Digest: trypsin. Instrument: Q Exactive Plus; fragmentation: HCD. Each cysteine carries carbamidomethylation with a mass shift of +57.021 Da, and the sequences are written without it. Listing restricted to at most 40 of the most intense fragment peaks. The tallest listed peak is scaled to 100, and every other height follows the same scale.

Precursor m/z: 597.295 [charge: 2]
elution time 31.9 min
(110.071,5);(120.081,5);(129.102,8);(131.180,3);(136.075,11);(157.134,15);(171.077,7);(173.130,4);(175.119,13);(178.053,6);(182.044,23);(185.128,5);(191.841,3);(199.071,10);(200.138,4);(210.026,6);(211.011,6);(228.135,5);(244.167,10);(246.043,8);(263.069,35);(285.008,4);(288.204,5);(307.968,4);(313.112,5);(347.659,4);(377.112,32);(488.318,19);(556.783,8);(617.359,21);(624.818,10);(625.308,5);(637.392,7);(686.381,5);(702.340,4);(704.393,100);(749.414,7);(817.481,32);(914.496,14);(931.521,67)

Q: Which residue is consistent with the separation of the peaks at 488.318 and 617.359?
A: They sit 129.041 apart, and that matches glutamate (E) (residue mass 129.043).

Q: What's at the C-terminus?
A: R, that is, arginine.

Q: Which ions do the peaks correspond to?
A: y6 at 704.393; y8 at 931.521; b2 at 263.069; y7 at 817.481; b3 at 377.112; y5 at 617.359; y4 at 488.318; y8-NH3 at 914.496; y1 at 175.119; b2-CH4SO at 199.071; y2 at 288.204; b3-CH4SO at 313.112; y6-H2O at 686.381; int. NL at 228.135; int. NL-CO at 200.138

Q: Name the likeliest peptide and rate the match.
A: DM(ox)NLSESLLR (high)

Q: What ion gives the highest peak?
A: At m/z 704.393 the ion is y6, which denotes the last 6 residues (SESLLR), charge 1+.

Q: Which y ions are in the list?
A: y1, y2, y4, y5, y6, y7 and y8.